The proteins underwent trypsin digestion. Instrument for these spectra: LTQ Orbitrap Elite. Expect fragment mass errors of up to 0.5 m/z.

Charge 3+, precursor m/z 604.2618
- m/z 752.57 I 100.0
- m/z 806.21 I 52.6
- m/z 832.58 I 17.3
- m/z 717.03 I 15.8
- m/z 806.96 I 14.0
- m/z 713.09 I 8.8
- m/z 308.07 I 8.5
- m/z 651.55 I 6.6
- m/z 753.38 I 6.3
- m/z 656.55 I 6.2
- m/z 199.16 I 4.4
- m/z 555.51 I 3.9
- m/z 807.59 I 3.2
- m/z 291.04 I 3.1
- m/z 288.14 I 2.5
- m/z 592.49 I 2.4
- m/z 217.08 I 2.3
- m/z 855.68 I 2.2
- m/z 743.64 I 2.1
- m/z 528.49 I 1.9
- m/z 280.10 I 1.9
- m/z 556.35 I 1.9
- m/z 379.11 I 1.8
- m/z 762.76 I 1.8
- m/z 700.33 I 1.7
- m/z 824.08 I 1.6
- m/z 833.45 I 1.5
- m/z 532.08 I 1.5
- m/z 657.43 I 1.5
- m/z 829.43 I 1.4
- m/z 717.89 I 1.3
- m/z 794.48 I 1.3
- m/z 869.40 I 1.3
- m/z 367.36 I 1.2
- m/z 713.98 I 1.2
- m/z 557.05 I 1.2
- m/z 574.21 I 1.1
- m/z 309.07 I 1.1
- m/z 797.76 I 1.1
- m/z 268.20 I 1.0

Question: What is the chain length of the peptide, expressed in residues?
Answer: The peptide is 14 residues long.

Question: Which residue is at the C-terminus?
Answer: Arginine [R].

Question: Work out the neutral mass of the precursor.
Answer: (m/z − 1.00728) × 3 = 1809.764 Da.

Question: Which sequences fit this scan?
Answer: FC[Carbamidomethyl]AMMDLLEEMQHR - 0.99

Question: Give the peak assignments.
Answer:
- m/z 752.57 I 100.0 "y12++"
- m/z 806.21 I 52.6 "?"
- m/z 832.58 I 17.3 "y13++"
- m/z 717.03 I 15.8 "y11++"
- m/z 806.96 I 14.0 "?"
- m/z 713.09 I 8.8 "?"
- m/z 308.07 I 8.5 "b2"
- m/z 651.55 I 6.6 "y10++"
- m/z 753.38 I 6.3 "?"
- m/z 656.55 I 6.2 "?"
- m/z 199.16 I 4.4 "?"
- m/z 555.51 I 3.9 "y13+++"
- m/z 807.59 I 3.2 "?"
- m/z 291.04 I 3.1 "?"
- m/z 288.14 I 2.5 "?"
- m/z 592.49 I 2.4 "?"
- m/z 217.08 I 2.3 "?"
- m/z 855.68 I 2.2 "?"
- m/z 743.64 I 2.1 "?"
- m/z 528.49 I 1.9 "?"
- m/z 280.10 I 1.9 "?"
- m/z 556.35 I 1.9 "?"
- m/z 379.11 I 1.8 "?"
- m/z 762.76 I 1.8 "?"
- m/z 700.33 I 1.7 "?"
- m/z 824.08 I 1.6 "?"
- m/z 833.45 I 1.5 "?"
- m/z 532.08 I 1.5 "?"
- m/z 657.43 I 1.5 "?"
- m/z 829.43 I 1.4 "?"
- m/z 717.89 I 1.3 "?"
- m/z 794.48 I 1.3 "?"
- m/z 869.40 I 1.3 "?"
- m/z 367.36 I 1.2 "?"
- m/z 713.98 I 1.2 "?"
- m/z 557.05 I 1.2 "?"
- m/z 574.21 I 1.1 "?"
- m/z 309.07 I 1.1 "?"
- m/z 797.76 I 1.1 "?"
- m/z 268.20 I 1.0 "?"

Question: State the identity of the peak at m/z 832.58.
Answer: m/z 832.58 is identified as y13++, representing the last 13 residues (CAMMDLLEEMQHR), charge 2+.

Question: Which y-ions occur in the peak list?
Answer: y10, y11, y12 and y13.

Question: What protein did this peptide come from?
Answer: ATP synthase subunit p18, mitochondrial (Tb427.05.1710, P0DPG4), residues 97 to 110.